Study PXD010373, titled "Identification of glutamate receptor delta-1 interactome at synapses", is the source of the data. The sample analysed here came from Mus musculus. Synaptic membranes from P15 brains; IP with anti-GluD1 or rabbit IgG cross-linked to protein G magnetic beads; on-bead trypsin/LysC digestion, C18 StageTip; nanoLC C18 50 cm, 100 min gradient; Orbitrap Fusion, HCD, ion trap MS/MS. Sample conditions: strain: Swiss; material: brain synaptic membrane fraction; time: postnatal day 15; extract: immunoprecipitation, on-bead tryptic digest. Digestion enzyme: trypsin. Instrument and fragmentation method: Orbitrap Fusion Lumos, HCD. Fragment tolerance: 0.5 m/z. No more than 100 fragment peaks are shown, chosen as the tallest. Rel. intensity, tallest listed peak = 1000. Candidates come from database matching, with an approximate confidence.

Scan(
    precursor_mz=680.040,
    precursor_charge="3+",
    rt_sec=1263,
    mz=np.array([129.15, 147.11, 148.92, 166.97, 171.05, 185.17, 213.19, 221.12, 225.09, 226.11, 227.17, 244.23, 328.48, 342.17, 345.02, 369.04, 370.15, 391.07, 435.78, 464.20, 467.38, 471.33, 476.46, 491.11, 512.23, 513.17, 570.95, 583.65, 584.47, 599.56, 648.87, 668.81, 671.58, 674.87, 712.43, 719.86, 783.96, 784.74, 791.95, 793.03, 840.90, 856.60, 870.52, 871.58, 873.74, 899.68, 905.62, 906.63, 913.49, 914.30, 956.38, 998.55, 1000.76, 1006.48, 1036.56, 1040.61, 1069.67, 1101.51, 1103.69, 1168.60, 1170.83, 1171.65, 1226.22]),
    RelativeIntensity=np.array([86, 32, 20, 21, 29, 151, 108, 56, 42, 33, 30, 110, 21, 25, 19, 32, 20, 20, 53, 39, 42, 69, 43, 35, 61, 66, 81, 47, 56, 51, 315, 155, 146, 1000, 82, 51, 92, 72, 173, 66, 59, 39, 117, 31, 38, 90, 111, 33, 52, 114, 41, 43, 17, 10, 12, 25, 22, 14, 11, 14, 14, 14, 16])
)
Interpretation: VIDKGPGGGSTAQGTGALARPK (prob. 99%)
Elemental formula: C86H148N28O29 | Order not shown by the fragments: V1-I2, G5-T11, G14-T15, G16-A17, A19-R20
Annotation: [(129.15, "y1-18"), (147.11, "y1"), (185.17, "a2"), (213.19, "b2"), (244.23, "y2"), (435.78, "y9^2"), (471.33, "y4"), (570.95, "y19^3"), (584.47, "y5"), (648.87, "y14-18^2"), (712.43, "y7"), (791.95, "y18^2"), (870.52, "y9"), (871.58, "y9 13C"), (913.49, "y20^2"), (998.55, "y10"), (1040.61, "b12"), (1069.67, "y11"), (1168.60, "b13")]